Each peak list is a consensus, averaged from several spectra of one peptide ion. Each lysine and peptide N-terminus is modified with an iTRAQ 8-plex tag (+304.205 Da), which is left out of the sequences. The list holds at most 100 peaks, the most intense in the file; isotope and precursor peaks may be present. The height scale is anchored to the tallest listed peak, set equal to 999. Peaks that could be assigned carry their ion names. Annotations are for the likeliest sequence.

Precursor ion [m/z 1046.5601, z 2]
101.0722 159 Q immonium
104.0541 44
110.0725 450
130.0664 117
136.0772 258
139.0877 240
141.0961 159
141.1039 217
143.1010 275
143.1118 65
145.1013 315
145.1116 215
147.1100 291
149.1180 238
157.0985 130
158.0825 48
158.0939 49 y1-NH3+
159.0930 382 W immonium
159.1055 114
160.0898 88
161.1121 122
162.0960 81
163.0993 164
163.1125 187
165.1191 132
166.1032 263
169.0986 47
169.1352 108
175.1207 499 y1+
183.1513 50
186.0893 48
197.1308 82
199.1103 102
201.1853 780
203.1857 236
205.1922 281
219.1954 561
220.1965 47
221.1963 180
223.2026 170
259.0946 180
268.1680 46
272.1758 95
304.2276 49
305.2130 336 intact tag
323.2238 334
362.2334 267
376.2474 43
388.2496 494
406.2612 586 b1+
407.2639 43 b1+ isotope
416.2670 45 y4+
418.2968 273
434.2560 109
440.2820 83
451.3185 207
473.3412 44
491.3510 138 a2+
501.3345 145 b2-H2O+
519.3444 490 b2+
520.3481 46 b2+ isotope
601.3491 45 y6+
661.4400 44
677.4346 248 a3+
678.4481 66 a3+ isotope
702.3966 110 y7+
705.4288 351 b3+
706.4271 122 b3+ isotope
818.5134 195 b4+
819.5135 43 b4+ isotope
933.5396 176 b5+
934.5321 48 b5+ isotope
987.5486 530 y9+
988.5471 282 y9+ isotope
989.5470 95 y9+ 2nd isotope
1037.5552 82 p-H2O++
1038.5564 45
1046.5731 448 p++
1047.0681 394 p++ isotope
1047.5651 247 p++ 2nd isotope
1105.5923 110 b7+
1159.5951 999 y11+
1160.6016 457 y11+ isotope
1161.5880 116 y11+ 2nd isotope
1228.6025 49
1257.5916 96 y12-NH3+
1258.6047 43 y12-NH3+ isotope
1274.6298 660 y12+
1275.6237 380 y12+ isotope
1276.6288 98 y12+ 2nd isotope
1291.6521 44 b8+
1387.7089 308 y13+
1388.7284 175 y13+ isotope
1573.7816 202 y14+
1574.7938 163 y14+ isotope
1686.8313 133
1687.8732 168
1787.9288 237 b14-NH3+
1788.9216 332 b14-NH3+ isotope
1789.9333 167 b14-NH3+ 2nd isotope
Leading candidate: TLWIN(deam)GDWVTGQGALR (99%)
PTMs: deamidation on N5
Explained intensity: 53%

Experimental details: Sample organism: Escherichia coli. The peptide ions were fragmented by HCD.